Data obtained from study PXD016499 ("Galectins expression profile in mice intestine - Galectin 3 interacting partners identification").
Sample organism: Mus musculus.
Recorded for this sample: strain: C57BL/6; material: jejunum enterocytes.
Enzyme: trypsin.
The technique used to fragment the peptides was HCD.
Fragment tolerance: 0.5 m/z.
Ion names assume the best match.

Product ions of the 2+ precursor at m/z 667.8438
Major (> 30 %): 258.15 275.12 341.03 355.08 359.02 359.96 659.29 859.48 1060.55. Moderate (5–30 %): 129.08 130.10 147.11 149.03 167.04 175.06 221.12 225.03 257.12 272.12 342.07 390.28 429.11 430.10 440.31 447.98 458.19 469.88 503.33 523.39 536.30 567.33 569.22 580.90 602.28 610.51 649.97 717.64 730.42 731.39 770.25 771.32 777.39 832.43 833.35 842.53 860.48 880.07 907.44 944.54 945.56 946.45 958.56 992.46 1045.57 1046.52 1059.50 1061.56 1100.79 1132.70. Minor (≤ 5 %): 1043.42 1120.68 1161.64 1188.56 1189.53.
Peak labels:
ion	m/z
y_1-H2O	129.08
y_1	147.11
a_2	175.06
y_2-H2O	257.12
y_2-NH3	258.15
b_3-H2O	272.12
y_2	275.12
y_3	390.28
b_5-H2O	458.19
y_4	503.33
y_9++	523.39
y_5	602.28
y_11++	610.51
prec-H2O++	659.29
y_6	730.42
b_8	832.43
b_8 M+1	833.35
y_7-NH3	842.53
y_7	859.48
y_7 M+1	860.48
b_9	945.56
b_9 M+1	946.45
y_8	958.56
b_10-NH3	1043.42
y_9	1045.57
y_9 M+1	1046.52
b_10	1060.55
b_10 M+1	1061.56
y_10	1132.70
b_11	1188.56
b_11 M+1	1189.53
Rank 1: DSSSVEKVLDQK
Assignment confidence: 99%
Theoretical neutral mass: 1333.6725 Da; Mass error: +0.4 ppm; Explained intensity: 51%; Cleavages seen: 11 of 11; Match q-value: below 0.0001; Organism: Mus musculus